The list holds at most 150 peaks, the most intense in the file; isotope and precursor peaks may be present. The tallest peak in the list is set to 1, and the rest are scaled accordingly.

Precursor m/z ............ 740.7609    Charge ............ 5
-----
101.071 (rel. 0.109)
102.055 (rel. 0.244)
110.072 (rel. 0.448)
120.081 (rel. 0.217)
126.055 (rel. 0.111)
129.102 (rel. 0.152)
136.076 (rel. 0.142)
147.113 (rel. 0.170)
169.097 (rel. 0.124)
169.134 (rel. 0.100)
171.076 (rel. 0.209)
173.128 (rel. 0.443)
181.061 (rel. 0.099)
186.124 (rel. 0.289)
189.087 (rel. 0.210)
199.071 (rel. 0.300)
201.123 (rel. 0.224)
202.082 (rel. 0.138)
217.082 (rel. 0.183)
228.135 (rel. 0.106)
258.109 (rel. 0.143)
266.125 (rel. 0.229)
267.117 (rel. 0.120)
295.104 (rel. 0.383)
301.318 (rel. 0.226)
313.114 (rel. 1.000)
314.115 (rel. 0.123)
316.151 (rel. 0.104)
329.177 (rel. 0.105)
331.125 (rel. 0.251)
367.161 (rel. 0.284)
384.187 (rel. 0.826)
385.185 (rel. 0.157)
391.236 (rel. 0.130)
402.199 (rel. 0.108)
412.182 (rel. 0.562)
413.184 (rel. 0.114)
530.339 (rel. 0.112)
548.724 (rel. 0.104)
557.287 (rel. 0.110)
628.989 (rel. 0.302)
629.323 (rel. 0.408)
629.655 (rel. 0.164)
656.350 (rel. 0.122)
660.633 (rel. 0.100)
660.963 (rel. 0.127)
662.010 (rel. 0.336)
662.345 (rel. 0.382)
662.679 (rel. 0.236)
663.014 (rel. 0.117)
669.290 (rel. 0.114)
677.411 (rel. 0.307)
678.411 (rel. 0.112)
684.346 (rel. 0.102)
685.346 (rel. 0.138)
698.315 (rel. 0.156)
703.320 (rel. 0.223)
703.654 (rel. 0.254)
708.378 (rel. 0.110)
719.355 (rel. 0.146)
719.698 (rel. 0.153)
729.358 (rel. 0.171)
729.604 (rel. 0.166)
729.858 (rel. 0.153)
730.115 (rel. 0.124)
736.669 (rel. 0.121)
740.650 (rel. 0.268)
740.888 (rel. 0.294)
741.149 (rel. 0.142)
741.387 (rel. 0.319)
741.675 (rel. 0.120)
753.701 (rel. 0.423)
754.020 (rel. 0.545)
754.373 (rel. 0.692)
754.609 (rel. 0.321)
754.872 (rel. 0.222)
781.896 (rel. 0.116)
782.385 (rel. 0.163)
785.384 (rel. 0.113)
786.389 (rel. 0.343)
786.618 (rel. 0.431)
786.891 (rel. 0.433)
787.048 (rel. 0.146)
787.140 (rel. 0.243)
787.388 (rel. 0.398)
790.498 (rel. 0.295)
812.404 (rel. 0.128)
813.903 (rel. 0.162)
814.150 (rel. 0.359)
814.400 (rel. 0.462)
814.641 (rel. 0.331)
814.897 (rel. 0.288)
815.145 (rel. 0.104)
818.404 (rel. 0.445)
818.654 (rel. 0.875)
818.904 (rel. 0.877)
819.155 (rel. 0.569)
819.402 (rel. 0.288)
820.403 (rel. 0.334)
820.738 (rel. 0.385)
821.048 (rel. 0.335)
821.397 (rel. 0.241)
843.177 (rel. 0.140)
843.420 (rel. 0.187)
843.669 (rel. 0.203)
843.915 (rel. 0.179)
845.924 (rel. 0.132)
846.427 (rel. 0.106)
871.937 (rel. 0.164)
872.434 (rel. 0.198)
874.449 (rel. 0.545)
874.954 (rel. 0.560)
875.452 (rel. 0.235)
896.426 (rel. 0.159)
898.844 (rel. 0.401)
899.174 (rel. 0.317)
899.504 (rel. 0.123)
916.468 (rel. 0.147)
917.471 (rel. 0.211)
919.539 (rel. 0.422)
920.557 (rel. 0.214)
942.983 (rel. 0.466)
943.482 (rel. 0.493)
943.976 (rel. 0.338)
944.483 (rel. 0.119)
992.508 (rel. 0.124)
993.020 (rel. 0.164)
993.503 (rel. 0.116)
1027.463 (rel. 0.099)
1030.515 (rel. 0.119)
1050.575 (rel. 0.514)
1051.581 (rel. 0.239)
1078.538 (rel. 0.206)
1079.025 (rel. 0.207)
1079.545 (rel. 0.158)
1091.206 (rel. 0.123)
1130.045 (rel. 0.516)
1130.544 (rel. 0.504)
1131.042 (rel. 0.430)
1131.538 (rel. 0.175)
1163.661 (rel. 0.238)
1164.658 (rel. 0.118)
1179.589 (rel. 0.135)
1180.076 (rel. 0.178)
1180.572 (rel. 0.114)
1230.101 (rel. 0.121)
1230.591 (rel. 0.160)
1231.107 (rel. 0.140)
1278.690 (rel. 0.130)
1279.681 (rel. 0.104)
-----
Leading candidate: ESNVQEVRCPVTVCGDVHGQFHDLMELFRIGGK
Confidence: near certain, 99%
Also possible: none
PTMs: none; Calculated monoisotopic mass: 3698.7756 Da; Precursor mass error: -2.0 ppm; Bond coverage: 18 of 32; Order not shown by the fragments: E1-S2, V4-V11, G15-D16, G19-F21, R29-G32
Fragment matches:
101.07,immonium Q
102.06,a1
110.07,immonium H
120.08,immonium F
129.10,y1-H2O
147.11,y1
186.12,y2-H2O
189.09,a2
199.07,b2-H2O
217.08,b2
228.14,int(IGG)
313.11,b3-H2O
314.12,b3-H2O isotope
331.13,b3
412.18,b4-H2O
413.18,b4-H2O isotope
530.34,y5
628.99,y16³⁺
629.32,y16³⁺ isotope
629.66,y16³⁺ 2nd isotope
662.01,y17³⁺
662.35,y17³⁺ isotope
662.68,y17³⁺ 2nd isotope
663.01,y17³⁺ 3rd isotope
669.29,b6-H2O
677.41,y6
678.41,y6 isotope
708.38,y12²⁺
719.36,y19³⁺
753.70,y20³⁺
790.50,y7
820.40,y22³⁺
820.74,y22³⁺ isotope
874.45,y15²⁺
874.95,y15²⁺ isotope
875.45,y15²⁺ 2nd isotope
919.54,y8
942.98,y16²⁺
943.48,y16²⁺ isotope
943.98,y16²⁺ 2nd isotope
944.48,y16²⁺ 3rd isotope
992.51,y17²⁺
1027.46,b9-H2O
1050.58,y9
1051.58,y9 isotope
1078.54,y19²⁺
1130.05,y20²⁺
1130.54,y20²⁺ isotope
1131.04,y20²⁺ 2nd isotope
1131.54,y20²⁺ 3rd isotope
1163.66,y10
1164.66,y10 isotope
1179.59,y21²⁺
1230.10,y22²⁺
1278.69,y11

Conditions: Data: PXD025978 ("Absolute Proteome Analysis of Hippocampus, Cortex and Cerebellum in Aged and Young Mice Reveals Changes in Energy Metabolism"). Taxonomy: Mus musculus. Experimental condition: strain: C57BL/10J; extract: SDS lysate, MED FASP LysC and trypsin digest. The proteins underwent trypsin digestion. Instrument: Q Exactive HF, HCD.